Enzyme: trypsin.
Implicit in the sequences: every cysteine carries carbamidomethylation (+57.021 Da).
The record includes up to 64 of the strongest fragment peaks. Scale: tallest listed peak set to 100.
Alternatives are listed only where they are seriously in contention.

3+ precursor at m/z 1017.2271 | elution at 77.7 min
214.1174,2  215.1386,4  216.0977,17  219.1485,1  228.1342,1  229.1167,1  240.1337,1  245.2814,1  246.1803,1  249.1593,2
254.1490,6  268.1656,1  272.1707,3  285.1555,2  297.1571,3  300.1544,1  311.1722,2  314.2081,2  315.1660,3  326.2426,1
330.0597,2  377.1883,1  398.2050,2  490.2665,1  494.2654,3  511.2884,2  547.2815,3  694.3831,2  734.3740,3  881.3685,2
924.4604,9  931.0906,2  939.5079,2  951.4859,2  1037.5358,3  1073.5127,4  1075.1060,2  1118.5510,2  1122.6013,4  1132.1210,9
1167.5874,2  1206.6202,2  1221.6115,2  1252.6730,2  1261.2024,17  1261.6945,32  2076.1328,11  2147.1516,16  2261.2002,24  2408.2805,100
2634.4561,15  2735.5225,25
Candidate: TNVTLIFNANQALLAARAGATYVSPFLGR
Est. probability: 90%
Other candidates: -
Mods: none
Formula: C138H221N39O39
Matched intensity: 78%
Bond coverage: 8 of 28
Measured neutral mass: 3048.659 Da
Explained peaks: 2408.2805 y23 | 1261.6945 y24++ M+1 | 2735.5225 y26 | 2261.2002 y22 | 1261.2024 y24++ | 216.0977 b2 | 2147.1516 y21 | 2634.4561 y25 | 2076.1328 y20 | 215.1386 TL internal | 1122.6013 y22-NH3++ | 297.1571 b3-H2O | 315.1660 b3 | 547.2815 y10-NH3++ | 1252.6730 y24-NH3++ | 314.2081 VTL internal | 1221.6115 y12-NH3 | 214.1174 NV internal | 398.2050 b4-H2O | 511.2884 b5-H2O